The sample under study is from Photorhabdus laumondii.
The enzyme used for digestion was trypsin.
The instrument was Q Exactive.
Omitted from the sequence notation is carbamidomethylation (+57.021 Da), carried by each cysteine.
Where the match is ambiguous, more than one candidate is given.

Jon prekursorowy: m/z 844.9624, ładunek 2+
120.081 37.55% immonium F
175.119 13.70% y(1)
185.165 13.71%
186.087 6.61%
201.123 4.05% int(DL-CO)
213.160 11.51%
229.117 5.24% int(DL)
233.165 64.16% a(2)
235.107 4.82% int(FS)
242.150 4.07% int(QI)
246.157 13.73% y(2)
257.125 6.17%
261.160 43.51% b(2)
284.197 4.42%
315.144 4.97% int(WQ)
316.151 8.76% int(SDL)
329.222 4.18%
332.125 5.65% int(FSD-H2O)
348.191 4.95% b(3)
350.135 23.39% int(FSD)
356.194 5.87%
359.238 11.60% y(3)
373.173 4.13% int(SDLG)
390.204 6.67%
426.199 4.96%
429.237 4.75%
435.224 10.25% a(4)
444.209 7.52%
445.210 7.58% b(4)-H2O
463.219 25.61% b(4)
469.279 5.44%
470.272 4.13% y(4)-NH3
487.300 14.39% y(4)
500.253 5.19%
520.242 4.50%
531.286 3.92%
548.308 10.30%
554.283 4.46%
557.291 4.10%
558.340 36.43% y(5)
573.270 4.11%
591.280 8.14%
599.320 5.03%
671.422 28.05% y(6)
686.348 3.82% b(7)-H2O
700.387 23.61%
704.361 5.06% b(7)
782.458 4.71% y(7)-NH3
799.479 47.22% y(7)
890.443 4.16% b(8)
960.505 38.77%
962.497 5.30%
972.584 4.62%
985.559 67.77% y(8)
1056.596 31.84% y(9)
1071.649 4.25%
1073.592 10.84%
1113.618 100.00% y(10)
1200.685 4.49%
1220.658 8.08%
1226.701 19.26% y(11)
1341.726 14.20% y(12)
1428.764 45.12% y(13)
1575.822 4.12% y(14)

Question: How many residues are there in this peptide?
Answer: 15 amino acid residues.

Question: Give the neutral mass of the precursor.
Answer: Take the m/z, subtract 1.00728, multiply what remains by 2, and you get 1687.910 Da.

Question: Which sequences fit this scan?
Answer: IFSDLGAWQIAQLAR
Certainty: very high, 99%
Probably co-isolated: IVANAFLPYPDLLDK, charge 2, m/z 844.97; its peaks: b(2) 213.160, b(3) 284.197, b(5) 469.279, y(6) 700.387, y(8) 960.505, y(9) 1073.592, y(10) 1220.658